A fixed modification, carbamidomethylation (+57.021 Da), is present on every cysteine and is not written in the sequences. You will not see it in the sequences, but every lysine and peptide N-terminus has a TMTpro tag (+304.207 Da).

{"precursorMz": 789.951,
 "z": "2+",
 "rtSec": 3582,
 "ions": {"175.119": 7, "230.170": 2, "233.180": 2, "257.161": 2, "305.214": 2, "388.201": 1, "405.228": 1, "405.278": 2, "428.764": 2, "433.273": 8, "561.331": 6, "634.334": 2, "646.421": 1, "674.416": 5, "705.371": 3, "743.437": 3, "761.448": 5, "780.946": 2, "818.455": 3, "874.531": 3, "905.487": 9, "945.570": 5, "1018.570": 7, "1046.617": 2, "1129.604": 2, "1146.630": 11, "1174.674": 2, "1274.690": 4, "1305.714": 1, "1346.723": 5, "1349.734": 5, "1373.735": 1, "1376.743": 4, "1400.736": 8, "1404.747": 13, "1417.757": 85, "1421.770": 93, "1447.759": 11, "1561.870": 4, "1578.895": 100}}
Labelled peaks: 1578.895 [precursor], 1146.630 [y10], 905.487 [y8], 433.273 [b1], 175.119 [y1], 1018.570 [y9], 561.331 [b2], 945.570 [b6], 761.448 [b4], 674.416 [b3], 743.437 [b4-H2O], 874.531 [b5], 818.455 [y7], 705.371 [y6], 405.278 [a1], 305.214 [cleaved tag], 634.334 [y5], 1174.674 [b8], 1046.617 [b7], 257.161 [y2-NH3], 1129.604 [y10-NH3], 780.946 [precursor-H2O++], 1305.714 [b9], 405.228 [y3], 388.201 [y3-NH3], 646.421 [a3]
Peptide: QQISLATQMVR (0.99)
PTMs: only the fixed ones
Chemical formula: C61[13C]7H120N18[15N]2O20S
Theoretical neutral mass: 1577.8884 Da
Backbone bonds with an ion: 10 of 10
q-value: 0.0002
Order not shown by the fragments: none

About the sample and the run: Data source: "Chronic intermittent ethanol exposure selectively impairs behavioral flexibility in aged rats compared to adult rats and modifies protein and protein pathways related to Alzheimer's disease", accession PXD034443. The sample is from Rattus norvegicus. Recorded for this sample: material: hippocampus; time: aged (70 weeks old at start); tmt mix: ethanol gavage and water gavage rats; fraction: 8. Protein cleavage by trypsin. Data acquired on Q Exactive HF.